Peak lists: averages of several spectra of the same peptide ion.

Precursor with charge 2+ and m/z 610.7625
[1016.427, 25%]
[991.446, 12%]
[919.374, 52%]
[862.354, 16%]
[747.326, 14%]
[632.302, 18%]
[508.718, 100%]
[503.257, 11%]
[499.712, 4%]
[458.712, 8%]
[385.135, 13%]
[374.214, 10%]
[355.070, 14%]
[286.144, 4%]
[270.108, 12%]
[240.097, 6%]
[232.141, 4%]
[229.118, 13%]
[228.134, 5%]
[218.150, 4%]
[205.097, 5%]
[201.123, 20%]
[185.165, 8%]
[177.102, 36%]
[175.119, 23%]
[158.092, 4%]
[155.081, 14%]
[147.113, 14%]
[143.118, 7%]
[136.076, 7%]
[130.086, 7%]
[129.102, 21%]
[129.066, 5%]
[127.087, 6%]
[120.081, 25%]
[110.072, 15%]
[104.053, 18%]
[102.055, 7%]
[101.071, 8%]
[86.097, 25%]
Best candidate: GFPGDDEEAQR
ID confidence: very high
PTMs: none; Molecular formula: C50H73N15O21; Monoisotopic mass: 1219.5105 Da; Intensity explained: 65%; Backbone bonds with an ion: 8 of 10; From protein: Exodeoxyribonuclease III (xthA, P09030); Location: 79-89; Taxon: Escherichia coli; Residues the ladder does not order: G1-F2, A9-Q10
Interpreted peaks: 101.071 imm Q; 102.055 imm E; 120.081 imm F; 127.087 PG-CO internal; 155.081 PG internal; 158.092 y1-NH3; 175.119 y1; 177.102 a2; 205.097 b2; 270.108 PGD internal; 374.214 y3; 385.135 PGDD internal; 499.712 y9-H2O 2+; 503.257 y4; 508.718 y9 2+; 632.302 y5; 747.326 y6; 862.354 y7; 919.374 y8; 1016.427 y9

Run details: The sample was taken from Escherichia coli. MS/MS fragmentation: HCD.